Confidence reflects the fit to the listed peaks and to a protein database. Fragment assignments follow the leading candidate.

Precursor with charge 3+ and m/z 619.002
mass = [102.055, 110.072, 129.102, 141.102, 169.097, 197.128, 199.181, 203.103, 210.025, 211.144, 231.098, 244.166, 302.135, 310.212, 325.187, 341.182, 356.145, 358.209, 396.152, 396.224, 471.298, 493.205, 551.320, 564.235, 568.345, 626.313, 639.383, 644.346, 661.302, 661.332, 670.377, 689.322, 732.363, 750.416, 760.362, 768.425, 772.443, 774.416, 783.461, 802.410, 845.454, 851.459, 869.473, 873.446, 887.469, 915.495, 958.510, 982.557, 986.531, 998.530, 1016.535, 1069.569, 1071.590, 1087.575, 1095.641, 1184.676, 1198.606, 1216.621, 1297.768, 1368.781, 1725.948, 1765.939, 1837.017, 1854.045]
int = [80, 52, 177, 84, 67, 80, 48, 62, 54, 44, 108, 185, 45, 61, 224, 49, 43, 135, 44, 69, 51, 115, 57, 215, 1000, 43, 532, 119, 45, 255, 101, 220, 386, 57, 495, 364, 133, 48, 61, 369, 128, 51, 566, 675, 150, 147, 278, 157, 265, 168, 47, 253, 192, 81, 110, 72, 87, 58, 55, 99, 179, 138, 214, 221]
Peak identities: 568.35 y5; 873.45 b8; 869.47 y8; 639.38 y6; 760.36 b7; 732.36 a7; 768.43 y7; 986.53 b9; 1069.57 b10-H2O; 325.19 PLN internal; 689.32 PEEHPV internal; 244.17 y2; 129.10 y1-H2O; 982.56 y9; 1765.94 y16-H2O; 358.21 y3; 845.45 a8; 493.21 PEEH internal; 1095.64 y10; 231.10 TE internal; 1198.61 b11-H2O; 141.10 a2; 1087.58 b10; 197.13 PV internal; 102.06 imm E; 396.22 APLN internal; 169.10 b2; 203.10 TE-CO internal; 310.21 PVI internal; 1216.62 b11; 750.42 y7-H2O; 551.32 y5-NH3; 110.07 imm H; 851.46 y8-H2O; 471.30 y4; 341.18 y3-NH3; 302.14 TEA internal; 396.15 EEH internal; 211.14 PL internal; 356.15 PEE internal
Proposed peptide: APEEHPVILTEAPLNPK, 50%; or APEEHPVLLTEAPLNPK, 50%
The sequence fits with Ile and with Leu.

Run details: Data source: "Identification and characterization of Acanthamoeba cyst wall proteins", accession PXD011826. The sample was taken from Acanthamoeba castellanii str. Neff. Proteins were cut into peptides with trypsin.